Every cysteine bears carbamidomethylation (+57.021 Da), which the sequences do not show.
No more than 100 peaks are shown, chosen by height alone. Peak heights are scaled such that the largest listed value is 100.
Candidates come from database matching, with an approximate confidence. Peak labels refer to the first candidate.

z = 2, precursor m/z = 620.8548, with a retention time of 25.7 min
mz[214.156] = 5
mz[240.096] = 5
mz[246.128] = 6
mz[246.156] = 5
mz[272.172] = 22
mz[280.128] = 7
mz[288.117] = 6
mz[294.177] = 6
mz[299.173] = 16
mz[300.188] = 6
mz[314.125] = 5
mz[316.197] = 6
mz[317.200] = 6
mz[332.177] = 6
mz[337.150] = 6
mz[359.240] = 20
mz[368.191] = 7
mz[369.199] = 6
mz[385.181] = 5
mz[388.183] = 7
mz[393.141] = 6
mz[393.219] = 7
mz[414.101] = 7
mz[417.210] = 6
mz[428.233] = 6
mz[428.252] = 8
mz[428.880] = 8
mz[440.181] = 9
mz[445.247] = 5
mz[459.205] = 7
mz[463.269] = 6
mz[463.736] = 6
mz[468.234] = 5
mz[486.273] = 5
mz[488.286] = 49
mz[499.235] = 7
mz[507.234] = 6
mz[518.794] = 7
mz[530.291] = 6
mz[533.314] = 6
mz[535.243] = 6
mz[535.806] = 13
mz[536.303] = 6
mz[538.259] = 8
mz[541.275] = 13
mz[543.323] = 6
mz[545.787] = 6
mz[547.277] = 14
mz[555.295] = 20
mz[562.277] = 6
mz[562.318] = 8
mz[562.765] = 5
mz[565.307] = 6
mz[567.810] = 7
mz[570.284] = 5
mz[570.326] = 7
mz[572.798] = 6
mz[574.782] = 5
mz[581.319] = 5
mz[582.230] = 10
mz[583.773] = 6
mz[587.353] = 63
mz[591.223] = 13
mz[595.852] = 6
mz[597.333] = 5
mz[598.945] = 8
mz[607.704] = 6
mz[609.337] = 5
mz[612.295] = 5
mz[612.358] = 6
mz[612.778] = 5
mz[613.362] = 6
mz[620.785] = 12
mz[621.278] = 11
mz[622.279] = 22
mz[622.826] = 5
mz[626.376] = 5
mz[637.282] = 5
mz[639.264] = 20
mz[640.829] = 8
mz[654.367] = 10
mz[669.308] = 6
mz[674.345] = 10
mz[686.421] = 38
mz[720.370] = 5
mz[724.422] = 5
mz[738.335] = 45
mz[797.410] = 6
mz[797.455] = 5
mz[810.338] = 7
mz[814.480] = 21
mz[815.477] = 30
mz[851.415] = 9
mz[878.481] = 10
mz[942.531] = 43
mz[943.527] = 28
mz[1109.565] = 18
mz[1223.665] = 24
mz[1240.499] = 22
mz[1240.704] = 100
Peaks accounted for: y(2) at 246.156; y(5)^2 at 294.177; b(3) at 299.173; y(3) at 359.240; int QQQ at 385.181; y(8)-NH3^2 at 463.269; y(4) at 488.286; y(9)^2 at 535.806; y(9)^2 M+1 at 536.303; b(5)-NH3 at 538.259; b(5) at 555.295; y(5)-NH3 at 570.326; y(5) at 587.353; b(6) at 654.367; y(6) at 686.421; y(7)-NH3 at 797.455; y(7) at 814.480; y(8) at 942.531; y(8) M+1 at 943.527; precursor at 1240.704
Peptide call: LGQQQVVEIAR (99%)
Error: +1.2 ppm | Intensity explained: 41% | Protein's organism: Brucella abortus

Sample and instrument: Sampled organism(s): Brucella abortus. Cells lysed with DDM buffer and sonicated; avidin blocking; MpcA-StrepTag affinity purification on MagStrep XT beads; FASP tryptic digestion; LC-MS/MS on a timsTOF Pro. Enzyme: trypsin. Instrument = timsTOF Pro.